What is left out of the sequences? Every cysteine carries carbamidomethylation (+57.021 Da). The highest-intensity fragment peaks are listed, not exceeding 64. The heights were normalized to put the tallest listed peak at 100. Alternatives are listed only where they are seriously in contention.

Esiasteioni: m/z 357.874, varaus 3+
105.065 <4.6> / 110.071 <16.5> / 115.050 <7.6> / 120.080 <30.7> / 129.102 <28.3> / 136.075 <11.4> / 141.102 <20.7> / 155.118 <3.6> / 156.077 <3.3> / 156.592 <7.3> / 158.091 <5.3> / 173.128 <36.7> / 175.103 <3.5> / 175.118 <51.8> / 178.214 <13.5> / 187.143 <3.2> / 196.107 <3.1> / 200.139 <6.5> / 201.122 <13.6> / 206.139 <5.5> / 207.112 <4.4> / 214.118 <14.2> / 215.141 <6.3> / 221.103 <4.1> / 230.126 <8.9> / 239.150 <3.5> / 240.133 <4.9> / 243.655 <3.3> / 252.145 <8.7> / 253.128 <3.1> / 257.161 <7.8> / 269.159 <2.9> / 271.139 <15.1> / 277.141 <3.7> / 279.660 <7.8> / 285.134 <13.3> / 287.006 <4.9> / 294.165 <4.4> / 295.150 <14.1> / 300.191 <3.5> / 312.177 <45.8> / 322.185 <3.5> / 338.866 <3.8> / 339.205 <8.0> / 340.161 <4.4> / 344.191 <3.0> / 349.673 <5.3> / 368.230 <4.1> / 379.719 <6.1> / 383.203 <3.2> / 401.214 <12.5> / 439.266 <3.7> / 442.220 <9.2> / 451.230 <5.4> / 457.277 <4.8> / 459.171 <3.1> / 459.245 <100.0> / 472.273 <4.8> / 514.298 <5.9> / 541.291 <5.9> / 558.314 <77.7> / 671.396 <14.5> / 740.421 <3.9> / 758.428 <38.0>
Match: AK(+114.04)SIVFHR
Match probability: 0.99
Also possible: none
Modified residues: a diglycine remnant of ubiquitin on K2
Monoisotopic mass: 1070.5985 Da
Backbone bonds with an ion: 6 of 7
Protein: GTP-binding nuclear protein Ran (RAN, P62826)
Location: 133-140
Species: Homo sapiens
Order taken from the database: A1-K2
Fragment assignments: immonium H at 110.071 | immonium F at 120.080 | y2^2 at 156.592 | y1-17 at 158.091 | internal SI-28 at 173.128 | y1 at 175.118 | internal SI at 201.122 | y3^2 at 230.126 | y4^2 at 279.660 | internal FH at 285.134 | y2-18 at 294.165 | y2-17 at 295.150 | internal SIV at 300.191 | y2 at 312.177 | y6^2 at 379.719 | b3-18 at 383.203 | b3 at 401.214 | y3-17 at 442.220 | y3 at 459.245 | b4 at 514.298 | y4-17 at 541.291 | y4 at 558.314 | y5 at 671.396 | y6-18 at 740.421 | y6 at 758.428

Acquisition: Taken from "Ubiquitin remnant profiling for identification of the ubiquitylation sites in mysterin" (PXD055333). The sample was taken from Homo sapiens. Recorded for this sample: strain: HEK293T; material: cells; extract: K-ε-GG ubiquitin remnant peptide enrichment. Digestion protease: trypsin. Recorded with HCD fragmentation (instrument: Orbitrap Fusion Lumos).